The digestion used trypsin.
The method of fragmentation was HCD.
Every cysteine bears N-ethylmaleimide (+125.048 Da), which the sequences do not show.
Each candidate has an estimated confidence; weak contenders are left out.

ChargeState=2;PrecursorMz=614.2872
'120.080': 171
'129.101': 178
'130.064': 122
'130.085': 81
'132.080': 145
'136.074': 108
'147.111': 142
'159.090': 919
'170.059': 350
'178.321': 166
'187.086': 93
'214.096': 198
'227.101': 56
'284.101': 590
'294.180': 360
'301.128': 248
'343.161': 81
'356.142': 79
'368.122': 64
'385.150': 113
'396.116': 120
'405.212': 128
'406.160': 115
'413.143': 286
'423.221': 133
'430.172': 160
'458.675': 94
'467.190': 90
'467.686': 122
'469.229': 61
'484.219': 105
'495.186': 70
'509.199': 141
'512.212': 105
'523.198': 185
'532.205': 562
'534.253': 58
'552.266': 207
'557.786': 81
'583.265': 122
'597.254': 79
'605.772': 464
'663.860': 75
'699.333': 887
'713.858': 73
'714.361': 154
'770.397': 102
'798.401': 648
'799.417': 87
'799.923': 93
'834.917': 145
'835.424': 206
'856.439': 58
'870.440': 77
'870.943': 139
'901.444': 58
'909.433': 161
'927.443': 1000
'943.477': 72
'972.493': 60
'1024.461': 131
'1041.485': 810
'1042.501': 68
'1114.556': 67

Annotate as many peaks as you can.
- imm. F, 120.080
- y1-H2O, 129.101
- y1-NH3, 130.085
- y1, 147.111
- imm. W, 159.090
- b2-NH3, 284.101
- y2, 294.180
- b2, 301.128
- int(NEV), 343.161
- y3-H2O, 405.212
- int(FEE), 406.160
- b3-NH3, 413.143
- y3, 423.221
- b3, 430.172
- b4-NH3, 512.212
- y4-H2O, 534.253
- y4, 552.266
- precursor-NH3++, 605.772
- y5, 699.333
- y6, 798.401
- y7-H2O, 909.433
- y7, 927.443
- y8-NH3, 1024.461
- y8, 1041.485

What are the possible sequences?
WNEVFEEFK
ID confidence: 99%

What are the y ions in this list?
y1, y2, y3, y4, y5, y6, y7 and y8.

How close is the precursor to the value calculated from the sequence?
Calculated m/z 614.2877 implies an error of -0.8 ppm.

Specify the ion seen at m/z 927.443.
The signal at m/z 927.443 corresponds to y7, namely the last 7 residues (EVFEEFK), charge 1+.